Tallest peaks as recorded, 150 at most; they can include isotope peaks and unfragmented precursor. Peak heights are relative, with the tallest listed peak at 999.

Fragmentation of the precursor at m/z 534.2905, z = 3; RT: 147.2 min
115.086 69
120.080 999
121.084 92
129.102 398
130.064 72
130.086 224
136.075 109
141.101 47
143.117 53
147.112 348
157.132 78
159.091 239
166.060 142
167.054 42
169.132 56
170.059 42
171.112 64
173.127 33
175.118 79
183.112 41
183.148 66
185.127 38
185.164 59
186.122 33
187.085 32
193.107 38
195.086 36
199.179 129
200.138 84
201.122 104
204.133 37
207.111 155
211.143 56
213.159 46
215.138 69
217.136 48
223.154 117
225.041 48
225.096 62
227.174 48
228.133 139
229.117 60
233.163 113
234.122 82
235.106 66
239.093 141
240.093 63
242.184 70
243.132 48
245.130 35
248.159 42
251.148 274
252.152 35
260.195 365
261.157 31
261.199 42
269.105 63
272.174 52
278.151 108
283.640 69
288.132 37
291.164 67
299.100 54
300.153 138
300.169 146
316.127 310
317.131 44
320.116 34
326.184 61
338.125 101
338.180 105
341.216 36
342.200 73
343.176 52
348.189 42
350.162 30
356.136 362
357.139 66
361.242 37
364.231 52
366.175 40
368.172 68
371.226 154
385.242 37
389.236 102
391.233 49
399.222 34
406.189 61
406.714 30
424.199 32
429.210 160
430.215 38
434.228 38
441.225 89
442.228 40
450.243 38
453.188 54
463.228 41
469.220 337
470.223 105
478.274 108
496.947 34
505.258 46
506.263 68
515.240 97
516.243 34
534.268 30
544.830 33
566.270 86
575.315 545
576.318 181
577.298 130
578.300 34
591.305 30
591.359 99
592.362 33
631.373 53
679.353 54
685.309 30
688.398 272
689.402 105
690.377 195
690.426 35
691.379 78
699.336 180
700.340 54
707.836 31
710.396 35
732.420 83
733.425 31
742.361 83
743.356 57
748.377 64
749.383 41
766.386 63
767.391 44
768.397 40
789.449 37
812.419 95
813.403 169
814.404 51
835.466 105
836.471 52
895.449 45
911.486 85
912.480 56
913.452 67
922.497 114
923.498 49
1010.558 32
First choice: MSHLPLSFIWEIK
Estimated confidence: very strong
Calculated monoisotopic mass: 1599.8483 Da | Share of listed intensity explained: 60% | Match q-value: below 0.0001 | Source protein: Sulfotransferase (LOC115596269, A0A671YQA9) | Taxon: Sparus aurata | Measured neutral mass: 1599.850 Da
Marked peaks: 120.080 = immonium F | 121.084 = immonium F iso1 | 129.102 = y1-18 | 130.086 = y1-17 | 147.112 = y1 | 159.091 = immonium W | 173.127 = internal LS-28 | 183.112 = internal LS-18 | 183.148 = internal LP-28 | 201.122 = internal LS | 207.111 = internal SF-28 | 211.143 = internal LP | 215.138 = internal EI-28 | 223.154 = internal HL-28 | 225.096 = internal SH | 233.163 = internal FI-28 | 235.106 = internal SF | 242.184 = y2-18 | 243.132 = internal EI | 251.148 = internal HL | 252.152 = internal HL iso1 | 260.195 = y2 | 261.157 = internal FI | 261.199 = y2 iso1 | 272.174 = internal IW-28 | 283.640 = b5^2 | 288.132 = internal WE-28 | 300.169 = internal IW | 316.127 = internal WE | 317.131 = internal WE iso1 | 338.125 = b3-18 | 338.180 = internal SHL | 348.189 = internal LSF | 356.136 = b3 | 357.139 = b3 iso1 | 371.226 = y3-18 | 389.236 = y3 | 429.210 = internal IWE | 430.215 = internal IWE iso1 | 441.225 = a4 | 442.228 = a4 iso1 | 469.220 = b4 | 470.223 = b4 iso1 | 534.268 = internal SFIW | 566.270 = b5 | 575.315 = y4 | 576.318 = y4 iso1 | 679.353 = b6 | 688.398 = y5 | 689.402 = y5 iso1 | 748.377 = b7-18 | 749.383 = b7-18 iso1 | 766.386 = b7 | 767.391 = b7 iso1 | 768.397 = b7 iso2 | 835.466 = y6 | 836.471 = y6 iso1 | 895.449 = b8-18 | 913.452 = b8 | 922.497 = y7 | 923.498 = y7 iso1

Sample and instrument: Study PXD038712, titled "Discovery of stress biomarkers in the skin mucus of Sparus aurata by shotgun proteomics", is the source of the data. The sample derives from Sparus aurata. Conditions of this sample: material: skin mucus; treatment: hypoxia. The proteins underwent trypsin digestion. The instrument in this experiment was Q Exactive.